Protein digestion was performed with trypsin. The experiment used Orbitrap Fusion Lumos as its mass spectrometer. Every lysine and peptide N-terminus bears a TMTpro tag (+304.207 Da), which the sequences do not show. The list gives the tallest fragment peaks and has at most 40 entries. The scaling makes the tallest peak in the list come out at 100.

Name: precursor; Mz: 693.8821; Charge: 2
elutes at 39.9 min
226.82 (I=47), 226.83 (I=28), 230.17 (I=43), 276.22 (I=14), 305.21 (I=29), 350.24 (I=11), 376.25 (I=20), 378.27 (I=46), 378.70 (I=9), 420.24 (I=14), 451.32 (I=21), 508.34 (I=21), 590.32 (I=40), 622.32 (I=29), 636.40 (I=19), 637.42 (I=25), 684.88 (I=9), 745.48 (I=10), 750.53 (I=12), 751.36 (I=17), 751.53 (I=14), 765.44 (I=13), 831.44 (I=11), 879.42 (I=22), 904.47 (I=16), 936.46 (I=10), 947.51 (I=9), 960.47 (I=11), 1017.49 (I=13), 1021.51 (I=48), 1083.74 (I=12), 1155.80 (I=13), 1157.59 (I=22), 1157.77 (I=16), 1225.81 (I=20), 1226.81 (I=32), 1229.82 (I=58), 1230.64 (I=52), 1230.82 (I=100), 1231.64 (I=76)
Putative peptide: AMDEQGK
Confidence in the match: 99%
PTMs: only the fixed ones | Precursor mass error: +1.9 ppm | Explained intensity: 19% | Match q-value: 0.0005 | Stretches of unproven order: M2-D3
Fragment matches: 305.21 (intact tag) | 376.25 (b1) | 451.32 (y1) | 508.34 (y2) | 622.32 (b3) | 636.40 (y3) | 684.88 (precursor-H2O++) | 751.36 (b4) | 765.44 (y4) | 879.42 (b5)